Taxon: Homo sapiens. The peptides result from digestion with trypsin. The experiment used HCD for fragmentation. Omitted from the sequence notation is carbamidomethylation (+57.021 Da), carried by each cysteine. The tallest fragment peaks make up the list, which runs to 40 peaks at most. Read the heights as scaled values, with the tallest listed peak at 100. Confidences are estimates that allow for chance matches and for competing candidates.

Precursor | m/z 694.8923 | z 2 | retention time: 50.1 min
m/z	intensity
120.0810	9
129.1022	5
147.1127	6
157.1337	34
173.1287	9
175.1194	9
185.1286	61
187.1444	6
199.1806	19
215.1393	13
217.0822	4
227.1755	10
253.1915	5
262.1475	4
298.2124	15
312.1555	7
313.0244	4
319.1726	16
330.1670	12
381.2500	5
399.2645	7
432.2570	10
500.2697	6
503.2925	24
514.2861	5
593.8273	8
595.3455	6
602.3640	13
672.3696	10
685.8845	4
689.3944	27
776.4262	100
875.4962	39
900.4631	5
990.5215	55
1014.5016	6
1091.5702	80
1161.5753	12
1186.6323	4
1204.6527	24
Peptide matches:
* ALLTN[Deamidated]VSSVALGSR (99%)
Modifications: deamidation on N5; Chemical formula: C59H105N17O21; Theoretical neutral mass: 1387.7671 Da; Mass error: +2.1 ppm; Backbone bonds with an ion: 11 of 13; Protein's organism: Homo sapiens; Observed mass: 1387.770 Da; Stretches of unproven order: A1-L2, G12-S13
Ion assignments:
y1	175.1194
y3	319.1726
y4	432.2570
y5	503.2925
y6	602.3640
y7	689.3944
y8	776.4262
y9	875.4962
y10	990.5215
y11	1091.5702
y12	1204.6527
b2	185.1286
b3	298.2124
b4	399.2645
b5	514.2861
y7-NH3	672.3696
y12-H2O	1186.6323
y12-H2O 2+	593.8273
b4-H2O	381.2500
b6-H2O	595.3455
a2	157.1337
parent-H2O 2+	685.8845
internal LT-CO	187.1444
internal LL-CO	199.1806
internal LT	215.1393
internal TN[Deamidated]	217.0822
internal LL	227.1755
internal LTN[Deamidated]-H2O	312.1555
internal LTN[Deamidated]	330.1670